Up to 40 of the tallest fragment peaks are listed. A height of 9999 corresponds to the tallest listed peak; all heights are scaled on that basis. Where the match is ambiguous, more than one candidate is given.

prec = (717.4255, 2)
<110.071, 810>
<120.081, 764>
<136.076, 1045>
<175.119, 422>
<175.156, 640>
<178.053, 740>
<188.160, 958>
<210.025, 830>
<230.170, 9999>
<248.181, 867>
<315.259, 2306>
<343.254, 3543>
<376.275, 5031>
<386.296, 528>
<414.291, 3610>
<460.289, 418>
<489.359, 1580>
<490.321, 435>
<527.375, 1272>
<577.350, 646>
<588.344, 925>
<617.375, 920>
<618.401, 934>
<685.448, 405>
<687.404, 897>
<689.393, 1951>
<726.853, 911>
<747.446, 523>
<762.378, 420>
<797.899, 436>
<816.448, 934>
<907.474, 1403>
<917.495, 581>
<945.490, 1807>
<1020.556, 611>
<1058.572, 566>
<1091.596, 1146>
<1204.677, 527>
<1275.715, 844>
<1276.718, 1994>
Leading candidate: [TMT6plex]-LALC[Carbamidomethyl]EEIK[TMT6plex]
Confidence in the match: 99%
Mods: a TMT 6/10/11-plex tag on the N-terminus, carbamidomethylation on C4 and a TMT 6/10/11-plex tag on K8 | Explained intensity: 68% | Precursor neutral mass: 1432.836 Da
Peak annotations:
<110.071, 810> [none]
<120.081, 764> [none]
<136.076, 1045> [none]
<175.119, 422> [none]
<175.156, 640> [none]
<178.053, 740> [none]
<188.160, 958> [none]
<210.025, 830> [none]
<230.170, 9999> [intact tag]
<248.181, 867> [none]
<315.259, 2306> [a1]
<343.254, 3543> [b1]
<376.275, 5031> [y1]
<386.296, 528> [a2]
<414.291, 3610> [b2]
<460.289, 418> [none]
<489.359, 1580> [y2]
<490.321, 435> [none]
<527.375, 1272> [b3]
<577.350, 646> [none]
<588.344, 925> [none]
<617.375, 920> [none]
<618.401, 934> [y3]
<685.448, 405> [none]
<687.404, 897> [b4]
<689.393, 1951> [none]
<726.853, 911> [none]
<747.446, 523> [y4]
<762.378, 420> [none]
<797.899, 436> [none]
<816.448, 934> [b5]
<907.474, 1403> [y5]
<917.495, 581> [a6]
<945.490, 1807> [b6]
<1020.556, 611> [y6]
<1058.572, 566> [b7]
<1091.596, 1146> [y7]
<1204.677, 527> [none]
<1275.715, 844> [none]
<1276.718, 1994> [none]

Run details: Cleavage enzyme: trypsin.